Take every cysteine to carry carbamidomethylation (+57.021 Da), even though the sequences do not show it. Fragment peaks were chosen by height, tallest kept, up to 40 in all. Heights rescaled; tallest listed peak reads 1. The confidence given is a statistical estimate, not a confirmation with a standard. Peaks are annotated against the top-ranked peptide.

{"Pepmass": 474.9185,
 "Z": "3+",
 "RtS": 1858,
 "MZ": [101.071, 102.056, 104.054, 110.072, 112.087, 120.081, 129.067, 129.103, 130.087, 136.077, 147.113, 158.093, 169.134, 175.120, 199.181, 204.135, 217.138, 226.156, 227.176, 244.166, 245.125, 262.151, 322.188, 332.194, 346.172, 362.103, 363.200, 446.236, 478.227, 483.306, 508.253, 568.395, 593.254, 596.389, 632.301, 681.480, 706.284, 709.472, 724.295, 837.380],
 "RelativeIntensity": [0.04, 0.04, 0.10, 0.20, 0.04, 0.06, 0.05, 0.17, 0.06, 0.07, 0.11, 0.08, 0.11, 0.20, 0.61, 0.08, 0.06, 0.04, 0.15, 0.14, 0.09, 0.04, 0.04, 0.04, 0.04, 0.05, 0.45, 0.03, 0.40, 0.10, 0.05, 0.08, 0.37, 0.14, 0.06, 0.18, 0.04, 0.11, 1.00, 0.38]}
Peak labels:
- 147.11: y1
- 204.14: y2
- 332.19: y4
- 446.24: y5
- 632.30: y7
- 129.07: b2
- 508.25: b5
- 129.10: y1-H2O
- 130.09: y1-NH3
- 101.07: a2
- 102.06: imm(E)
- 110.07: imm(H)
Potential peptides:
  AGEIHALVGENGAGK, 90%
PTMs: none | Matched intensity: 15% | Bonds covered: 7 of 14 | Protein: ABC transporter domain-containing protein (HMPREF9195_01190, A0AA87NQN7) | Position in protein: 36-50 | Neutral mass: 1421.734 Da | Order taken from the database: A1-G2, E3-H5, A6-V8, G9-E10, G12-A13
Probable co-eluting peptide: ILMDDTSR, 2+, precursor 475.74. Ions: y1 175.12, b2 227.18, y2 262.15, y3 363.20, y4 478.23, y5 593.25, y6 724.30, y7 837.38

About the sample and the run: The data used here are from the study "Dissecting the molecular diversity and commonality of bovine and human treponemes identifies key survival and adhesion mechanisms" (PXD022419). Sample details: organism: Treponema sp. T19; material: cell pellet. The digestion used trypsin. Instrument: Q Exactive.